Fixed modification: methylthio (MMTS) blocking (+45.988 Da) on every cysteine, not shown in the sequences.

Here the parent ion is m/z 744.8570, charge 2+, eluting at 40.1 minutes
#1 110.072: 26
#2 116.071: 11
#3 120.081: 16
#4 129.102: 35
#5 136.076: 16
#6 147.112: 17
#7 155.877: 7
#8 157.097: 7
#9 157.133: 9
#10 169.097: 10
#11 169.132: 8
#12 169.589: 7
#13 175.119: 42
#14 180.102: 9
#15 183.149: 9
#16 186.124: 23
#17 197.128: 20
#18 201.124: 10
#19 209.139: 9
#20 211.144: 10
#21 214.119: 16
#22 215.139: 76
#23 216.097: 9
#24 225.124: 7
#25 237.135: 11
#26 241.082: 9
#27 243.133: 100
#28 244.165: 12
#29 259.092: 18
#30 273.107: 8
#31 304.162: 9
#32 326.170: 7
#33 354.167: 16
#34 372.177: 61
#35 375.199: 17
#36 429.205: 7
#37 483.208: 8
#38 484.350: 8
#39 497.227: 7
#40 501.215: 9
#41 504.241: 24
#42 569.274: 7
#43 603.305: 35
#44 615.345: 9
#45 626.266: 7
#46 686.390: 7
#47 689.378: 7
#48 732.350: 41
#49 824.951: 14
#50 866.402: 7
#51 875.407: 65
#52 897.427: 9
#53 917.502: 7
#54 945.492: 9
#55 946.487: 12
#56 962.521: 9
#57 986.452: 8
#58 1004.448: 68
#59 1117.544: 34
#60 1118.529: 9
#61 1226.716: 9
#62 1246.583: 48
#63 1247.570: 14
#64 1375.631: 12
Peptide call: IEELEE[Methyl]EVEAER [0.90]
PTMs: methylation on E6
Precursor mass error: +0.2 ppm
Intensity explained: 59%
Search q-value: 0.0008
Protein match: Myosin heavy chain, muscle-like (LOC103520899, A0A3Q0JGS7)
Protein positions: 75-86
Organism: Diaphorina citri
Precursor neutral mass: 1487.699 Da
Stretches of unproven order: none
Assignments: 243.133 b2; 215.139 a2; 1004.448 y8; 875.407 y7; 372.177 b3; 1246.583 y10; 175.119 y1; 732.350 y6; 603.305 y5; 1117.544 y9; 504.241 y4; 259.092 int(EE); 375.199 y3; 354.167 b3-H2O; 1375.631 y11; 304.162 y2; 241.082 int(EE-H2O); 273.107 int(EE[Methyl]); 986.452 y8-H2O; 225.124 b2-H2O; 429.205 y7-H2O++

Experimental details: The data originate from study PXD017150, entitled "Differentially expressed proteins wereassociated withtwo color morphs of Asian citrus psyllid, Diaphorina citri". organism=Diaphorina citri. The sample was digested using trypsin. What were the spectra measured on? Q Exactive.